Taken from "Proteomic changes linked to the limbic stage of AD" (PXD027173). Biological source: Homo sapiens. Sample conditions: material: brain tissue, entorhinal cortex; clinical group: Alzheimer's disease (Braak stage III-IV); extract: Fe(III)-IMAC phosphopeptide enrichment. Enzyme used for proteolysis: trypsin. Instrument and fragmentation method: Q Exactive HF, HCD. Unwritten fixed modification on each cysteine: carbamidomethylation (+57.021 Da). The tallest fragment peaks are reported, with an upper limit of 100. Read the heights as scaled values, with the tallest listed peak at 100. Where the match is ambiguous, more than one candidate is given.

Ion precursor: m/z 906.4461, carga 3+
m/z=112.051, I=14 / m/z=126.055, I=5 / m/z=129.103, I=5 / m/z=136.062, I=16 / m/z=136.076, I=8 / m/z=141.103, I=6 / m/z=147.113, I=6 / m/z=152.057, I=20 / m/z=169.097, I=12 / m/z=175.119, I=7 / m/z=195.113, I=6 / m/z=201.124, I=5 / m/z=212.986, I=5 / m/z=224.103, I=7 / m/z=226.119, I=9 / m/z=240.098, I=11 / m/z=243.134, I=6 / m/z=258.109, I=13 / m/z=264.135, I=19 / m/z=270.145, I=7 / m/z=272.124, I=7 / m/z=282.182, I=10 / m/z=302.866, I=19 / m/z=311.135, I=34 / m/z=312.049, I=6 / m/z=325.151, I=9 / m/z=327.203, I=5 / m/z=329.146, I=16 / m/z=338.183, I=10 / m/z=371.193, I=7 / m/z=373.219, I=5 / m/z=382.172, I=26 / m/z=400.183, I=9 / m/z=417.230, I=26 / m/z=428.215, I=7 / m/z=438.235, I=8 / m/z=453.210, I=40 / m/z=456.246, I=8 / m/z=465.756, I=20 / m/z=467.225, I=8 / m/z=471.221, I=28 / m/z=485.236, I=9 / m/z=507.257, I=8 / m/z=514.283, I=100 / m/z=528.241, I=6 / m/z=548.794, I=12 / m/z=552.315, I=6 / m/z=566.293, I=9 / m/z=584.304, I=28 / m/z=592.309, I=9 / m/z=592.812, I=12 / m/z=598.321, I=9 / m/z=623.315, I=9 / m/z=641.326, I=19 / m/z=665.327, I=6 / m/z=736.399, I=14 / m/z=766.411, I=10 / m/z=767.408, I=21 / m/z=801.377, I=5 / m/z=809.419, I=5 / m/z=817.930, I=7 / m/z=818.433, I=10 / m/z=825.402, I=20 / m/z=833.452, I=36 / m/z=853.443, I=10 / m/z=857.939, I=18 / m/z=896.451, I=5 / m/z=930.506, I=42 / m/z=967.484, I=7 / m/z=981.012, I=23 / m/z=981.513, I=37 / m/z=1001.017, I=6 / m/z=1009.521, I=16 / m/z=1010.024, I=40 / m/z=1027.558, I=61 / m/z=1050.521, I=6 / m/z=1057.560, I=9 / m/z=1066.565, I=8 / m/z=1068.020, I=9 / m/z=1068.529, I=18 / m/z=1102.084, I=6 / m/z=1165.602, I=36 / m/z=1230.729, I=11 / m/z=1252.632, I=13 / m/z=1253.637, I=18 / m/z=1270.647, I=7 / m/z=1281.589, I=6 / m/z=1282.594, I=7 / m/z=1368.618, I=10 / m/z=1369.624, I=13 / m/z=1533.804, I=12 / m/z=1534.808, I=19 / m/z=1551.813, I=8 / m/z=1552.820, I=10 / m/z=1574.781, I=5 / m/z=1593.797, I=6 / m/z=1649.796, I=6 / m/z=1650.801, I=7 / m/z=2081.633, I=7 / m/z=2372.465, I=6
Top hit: EQAAALGPASATPALSSS[Phospho]PPPPSTLYR (confidence 95%)
Calculated mass: 2716.3109 Da
Share of listed intensity explained: 59%
Bond coverage: 19 of 26
From protein: Neuronal tyrosine-phosphorylated phosphoinositide-3-kinase adapter 2 (NYAP2, Q9P242)
Location: 396-422
Species: Homo sapiens
Order not fixed by the main ion series: E1-Q2, P8-A9, P13-L15, S17-S18, P22-S23, T24-L25
Fragment annotation: imm(Y) = 136.076, int PA-CO = 141.103, int PA = 169.097, y1 = 175.119, int PP = 195.113, int LS = 201.124, int GPA = 226.119, b2-H2O = 240.098, b2 = 258.109, int ATP = 270.145, int PAL = 282.182, b3-H2O = 311.135, int AAAL = 327.203, b3 = 329.146, y2 = 338.183, b4-H2O = 382.172, b4 = 400.183, y7^2 = 417.230, int PASAT = 428.215, b5-H2O = 453.210, int PALSS = 456.246, y8^2 = 465.756, b5 = 471.221, y9^2 = 514.283, y10-H3PO4^2 = 548.794, y4 = 552.315, b6-H2O = 566.293, b6 = 584.304, y11-H3PO4^2 = 592.309, y11-H3PO4^2 isotope = 592.812, b7-H2O = 623.315, b7 = 641.326, y6 = 736.399, b9 = 809.419, y15^2 = 825.402, y7 = 833.452, b10 = 896.451, y8 = 930.506, b11 = 967.484, y9 = 1027.558, b12-H2O = 1050.521, b12 = 1068.529, y12-H3PO4 = 1270.647, y11 = 1281.589, y11 isotope = 1282.594, y12 = 1368.618, y12 isotope = 1369.624, y15-H3PO4 = 1551.813, y15-H3PO4 isotope = 1552.820, y15 = 1649.796, y15 isotope = 1650.801